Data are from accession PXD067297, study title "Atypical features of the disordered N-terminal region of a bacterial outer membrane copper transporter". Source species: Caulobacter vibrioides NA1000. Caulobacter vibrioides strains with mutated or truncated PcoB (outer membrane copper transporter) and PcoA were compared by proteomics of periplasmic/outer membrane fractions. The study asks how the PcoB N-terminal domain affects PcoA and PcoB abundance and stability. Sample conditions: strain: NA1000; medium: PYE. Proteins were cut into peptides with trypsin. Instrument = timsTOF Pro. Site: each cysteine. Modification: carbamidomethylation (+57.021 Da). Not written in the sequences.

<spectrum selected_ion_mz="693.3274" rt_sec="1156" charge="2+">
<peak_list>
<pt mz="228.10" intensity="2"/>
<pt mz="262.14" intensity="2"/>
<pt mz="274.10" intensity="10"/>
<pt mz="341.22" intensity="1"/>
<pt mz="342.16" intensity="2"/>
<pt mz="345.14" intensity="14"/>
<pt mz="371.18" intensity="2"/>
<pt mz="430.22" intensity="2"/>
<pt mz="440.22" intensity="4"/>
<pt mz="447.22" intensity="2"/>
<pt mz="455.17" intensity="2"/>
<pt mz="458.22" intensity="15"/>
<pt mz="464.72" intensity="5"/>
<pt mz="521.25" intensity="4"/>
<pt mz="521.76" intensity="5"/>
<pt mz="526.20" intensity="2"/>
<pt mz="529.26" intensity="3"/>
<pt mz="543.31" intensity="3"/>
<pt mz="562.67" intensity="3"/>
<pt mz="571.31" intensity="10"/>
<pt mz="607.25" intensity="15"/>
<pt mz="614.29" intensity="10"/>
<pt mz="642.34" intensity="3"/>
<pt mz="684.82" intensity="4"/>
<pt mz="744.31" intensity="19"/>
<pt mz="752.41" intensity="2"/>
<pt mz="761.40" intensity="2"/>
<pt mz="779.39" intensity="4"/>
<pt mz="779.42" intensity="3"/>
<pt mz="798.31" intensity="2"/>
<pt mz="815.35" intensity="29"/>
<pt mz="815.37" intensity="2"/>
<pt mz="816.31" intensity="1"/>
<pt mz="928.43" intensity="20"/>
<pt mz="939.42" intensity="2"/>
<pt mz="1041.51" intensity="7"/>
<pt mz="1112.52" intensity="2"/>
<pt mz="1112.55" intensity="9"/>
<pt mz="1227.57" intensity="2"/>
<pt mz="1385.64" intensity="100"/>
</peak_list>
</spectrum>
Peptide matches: {"SADALIAHCGQDK": 0.99}
Calculated mass: 1384.6405 Da
Precursor mass error: -0.2 ppm
Matched intensity: 90%
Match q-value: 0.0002
Taxon: Caulobacter vibrioides
Observed mass: 1384.640 Da
Peptide ends: one end was not made by the enzyme
Order not fixed by the main ion series: S1-A2, G10-Q11, D12-K13
Identified fragments: 262.14 is y2 +DK, 447.22 is y4 +GQ, 607.25 is y5 +C, 744.31 is y6 +H, 815.35 is y7 +A, 928.43 is y8 +I, 464.72 is y8^2, 1041.51 is y9 +L, 521.25 is y9^2, 1112.55 is y10 +A, 1227.57 is y11 +D, 614.29 is y11^2, 274.10 is b3 +SAD, 345.14 is b4 +A, 458.22 is b5 +L, 571.31 is b6 +I, 642.34 is b7 +A, 779.39 is b8 +H, 939.42 is b9 +C, 798.31 is y7-NH3, 440.22 is b5-H2O, 761.40 is b8-H2O, 430.22 is a5, 543.31 is a6, 684.82 is prec-NH3^2, 1385.64 is prec